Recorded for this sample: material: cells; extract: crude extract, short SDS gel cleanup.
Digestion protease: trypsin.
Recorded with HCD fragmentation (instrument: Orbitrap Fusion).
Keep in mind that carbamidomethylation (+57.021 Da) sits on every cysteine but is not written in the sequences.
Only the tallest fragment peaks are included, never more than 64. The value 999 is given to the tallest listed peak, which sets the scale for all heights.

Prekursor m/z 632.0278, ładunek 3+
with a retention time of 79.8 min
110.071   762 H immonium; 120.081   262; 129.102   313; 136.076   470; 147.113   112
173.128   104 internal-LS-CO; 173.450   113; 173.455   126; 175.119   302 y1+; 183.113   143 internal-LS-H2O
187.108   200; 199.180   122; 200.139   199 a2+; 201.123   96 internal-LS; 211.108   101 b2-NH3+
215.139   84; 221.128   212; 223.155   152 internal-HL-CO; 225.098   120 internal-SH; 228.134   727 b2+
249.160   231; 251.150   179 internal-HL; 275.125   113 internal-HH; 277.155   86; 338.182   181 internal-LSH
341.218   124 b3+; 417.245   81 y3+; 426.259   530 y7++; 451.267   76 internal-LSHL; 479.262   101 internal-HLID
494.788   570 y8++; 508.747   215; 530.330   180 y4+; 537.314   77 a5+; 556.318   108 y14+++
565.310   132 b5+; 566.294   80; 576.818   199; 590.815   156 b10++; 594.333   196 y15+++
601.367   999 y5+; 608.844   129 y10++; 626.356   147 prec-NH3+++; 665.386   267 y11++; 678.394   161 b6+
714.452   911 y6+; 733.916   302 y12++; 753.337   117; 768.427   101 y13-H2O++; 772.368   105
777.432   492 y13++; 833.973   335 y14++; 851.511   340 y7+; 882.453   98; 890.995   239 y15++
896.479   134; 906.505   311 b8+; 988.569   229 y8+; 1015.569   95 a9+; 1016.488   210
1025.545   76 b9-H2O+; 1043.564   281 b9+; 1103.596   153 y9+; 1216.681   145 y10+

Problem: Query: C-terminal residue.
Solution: R = arginine.

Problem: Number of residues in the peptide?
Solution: Its length is 16 residues.

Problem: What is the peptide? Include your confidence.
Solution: INLSHLIDHHIALLER
Reliability: 99%